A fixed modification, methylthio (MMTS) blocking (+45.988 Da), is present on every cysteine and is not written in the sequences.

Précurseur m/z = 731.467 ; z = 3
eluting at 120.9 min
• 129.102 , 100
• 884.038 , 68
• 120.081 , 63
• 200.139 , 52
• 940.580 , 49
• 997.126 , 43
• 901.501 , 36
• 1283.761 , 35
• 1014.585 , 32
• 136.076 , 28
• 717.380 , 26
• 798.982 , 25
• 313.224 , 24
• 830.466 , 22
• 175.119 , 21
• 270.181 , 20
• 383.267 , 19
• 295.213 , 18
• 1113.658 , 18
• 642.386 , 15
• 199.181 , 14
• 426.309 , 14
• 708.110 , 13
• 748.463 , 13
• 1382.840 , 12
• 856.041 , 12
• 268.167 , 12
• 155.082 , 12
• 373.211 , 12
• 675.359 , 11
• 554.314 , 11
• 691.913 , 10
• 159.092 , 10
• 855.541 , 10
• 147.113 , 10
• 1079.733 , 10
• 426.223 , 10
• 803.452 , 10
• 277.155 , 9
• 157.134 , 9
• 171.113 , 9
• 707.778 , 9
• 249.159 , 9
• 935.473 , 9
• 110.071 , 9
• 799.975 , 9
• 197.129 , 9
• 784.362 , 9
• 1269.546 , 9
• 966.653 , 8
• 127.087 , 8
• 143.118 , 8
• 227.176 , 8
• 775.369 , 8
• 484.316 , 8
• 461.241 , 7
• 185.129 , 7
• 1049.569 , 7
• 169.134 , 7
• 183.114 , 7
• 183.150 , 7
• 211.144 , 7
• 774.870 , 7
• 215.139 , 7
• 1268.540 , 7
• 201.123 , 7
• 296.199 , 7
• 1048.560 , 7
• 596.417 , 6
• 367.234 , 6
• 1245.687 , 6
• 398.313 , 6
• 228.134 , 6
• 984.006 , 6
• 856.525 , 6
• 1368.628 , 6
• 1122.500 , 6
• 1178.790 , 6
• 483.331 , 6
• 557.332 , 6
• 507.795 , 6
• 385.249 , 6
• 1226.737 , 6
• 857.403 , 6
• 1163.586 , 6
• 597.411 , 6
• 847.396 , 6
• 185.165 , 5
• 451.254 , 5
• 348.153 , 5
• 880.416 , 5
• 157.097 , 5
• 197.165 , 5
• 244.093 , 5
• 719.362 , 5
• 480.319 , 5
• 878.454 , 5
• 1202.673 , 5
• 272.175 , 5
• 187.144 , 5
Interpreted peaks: y1 175.119 | y3 426.223 | y4 554.314 | y5 717.380 | y6 830.466 | y7 901.501 | y7^2 451.254 | y8 1014.585 | y8^2 507.795 | y9 1113.658 | y9^2 557.332 | y10 1226.737 | y11 1283.761 | y11^2 642.386 | y12 1382.840 | y12^2 691.913 | y13^2 748.463 | y14^2 798.982 | y16^2 884.038 | y17^2 940.580 | y18^2 997.126 | y19^3 707.778 | b2 200.139 | b3 313.224 | b4 426.309 | b5 483.331 | b6 596.417 | b11 1079.733 | b12 1178.790 | b2-NH3 183.114 | b3-H2O 295.213 | b3-NH3 296.199 | a4 398.313 | int VG-CO 129.102 | int LG-CO 143.118 | int VG 157.097 | int LA-CO 157.134 | int LG 171.113 | int LA 185.129 | int LT-CO 187.144 | int LT-H2O 197.129 | int LL-CO 199.181 | int LT 215.139 | int LL 227.176 | int LY-CO 249.159 | int LVG 270.181 | int LY 277.155 | int LVGL 383.267 | Imm-H 110.071 | Imm-Y 136.076 | y19^3 13C 708.110
Call: AKLLGLTLVGLVLALYKNHR, probability 90%
Molecular formula: C103H178N28O24
Calculated mass: 2191.3569 Da
Explained intensity: 69%
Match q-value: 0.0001
From protein: Serum paraoxonase/arylesterase 1 (Pon1, P55159)
Protein positions: 2-21
Neutral mass: 2191.379 Da

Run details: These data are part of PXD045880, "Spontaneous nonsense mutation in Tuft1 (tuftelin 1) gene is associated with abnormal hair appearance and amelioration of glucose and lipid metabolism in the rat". Taxon: Rattus norvegicus. Sample conditions: strain: BXH6 recombinant inbred; material: liver; genotype: wild type. Enzymatic digestion was performed using trypsin. Run on Orbitrap Exploris 480, fragmented with HCD.